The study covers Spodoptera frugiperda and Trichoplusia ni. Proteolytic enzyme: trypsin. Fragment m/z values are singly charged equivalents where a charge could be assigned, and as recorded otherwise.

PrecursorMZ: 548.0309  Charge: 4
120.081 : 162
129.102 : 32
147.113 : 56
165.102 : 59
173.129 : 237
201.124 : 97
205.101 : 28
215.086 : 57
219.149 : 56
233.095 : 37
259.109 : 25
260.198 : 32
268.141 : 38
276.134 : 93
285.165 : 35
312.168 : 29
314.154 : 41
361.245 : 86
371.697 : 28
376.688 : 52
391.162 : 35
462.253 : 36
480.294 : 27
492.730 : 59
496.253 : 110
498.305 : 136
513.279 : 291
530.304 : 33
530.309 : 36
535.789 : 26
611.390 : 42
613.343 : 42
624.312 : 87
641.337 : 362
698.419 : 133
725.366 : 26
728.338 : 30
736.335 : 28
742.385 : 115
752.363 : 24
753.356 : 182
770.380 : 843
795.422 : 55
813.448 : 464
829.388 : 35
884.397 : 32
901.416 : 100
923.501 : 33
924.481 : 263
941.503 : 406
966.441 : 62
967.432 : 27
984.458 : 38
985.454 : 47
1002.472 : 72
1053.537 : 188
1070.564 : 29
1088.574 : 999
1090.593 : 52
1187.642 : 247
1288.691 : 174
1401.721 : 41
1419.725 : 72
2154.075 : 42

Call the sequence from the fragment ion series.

Since the precursor at m/z 548.0309 has charge 4+, its neutral mass is 2188.094 Da.

y ions, from the C-terminus, starting at water plus a proton (19.018):
y1 147.113: +128.095 = K
y2 260.198: +113.085 = L/I
y3 361.245: +101.047 = T
y4 498.305: +137.060 = H
y5 611.390: +113.085 = L/I
y6 698.419: +87.029 = S
y7 813.448: +115.029 = D
y8 941.503: +128.055 = Q
y9 1088.574: +147.071 = F
y10 1187.642: +99.068 = V
y11 1288.691: +101.049 = T
y12 1419.725: +131.034 = M
Beyond the last y ion, up to the whole peptide (MH+): 769.38 = a gap, not read here

For the b series, read from the N-terminus and start from a proton (1.007):
b2 285.165: +284.158 = a gap consistent with Q + R
b4 513.279: +228.114 = a gap consistent with D + L/I, or E + V
b5 641.337: +128.058 = Q
b6 770.380: +129.043 = E
b7 901.416: +131.036 = M
b8 1002.472: +101.056 = T

These steps get as far as {284.158}{228.114}QEMTVFQDSLHTLK, leaving the gaps open. L stands for leucine or isoleucine, which have the same mass.

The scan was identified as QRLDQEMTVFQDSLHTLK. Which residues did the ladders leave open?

QR accounts for the 284.158 gap (calc. 284.160).
LD accounts for the 228.114 gap (calc. 228.111).
Peptide mass: 2188.095 Da (calculated).

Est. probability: 99%
Ions assigned:
F immonium: 120.08
y1-H2O: 129.10
y1: 147.11
internal TV-CO: 173.13
internal TV: 201.12
internal MT-CO: 205.10
internal MT-H2O: 215.09
internal MT: 233.10
y2: 260.20
b2-NH3: 268.14
internal FQ: 276.13
b2: 285.17
b5-H2O^2+: 312.17
y3: 361.25
b6-H2O^2+: 376.69
internal FQD: 391.16
y8-H2O^2+: 462.25
y4-H2O: 480.29
b8-H2O^2+: 492.73
b4-NH3: 496.25
y4: 498.31
b4: 513.28
y9-H2O^2+: 535.79
y5: 611.39
a5: 613.34
b5-NH3: 624.31
b5: 641.34
y6: 698.42
a6: 742.39
b6-H2O: 752.36
b6-NH3: 753.36
b6: 770.38
y7: 813.45
b7-NH3: 884.40
b7: 901.42
y8-H2O: 923.50
y8-NH3: 924.48
y8: 941.50
b8-H2O: 984.46
b8-H2O isotope: 985.45
b8: 1002.47
y9-H2O: 1070.56
y9: 1088.57
y10: 1187.64
y11: 1288.69
y12-H2O: 1401.72
y12: 1419.73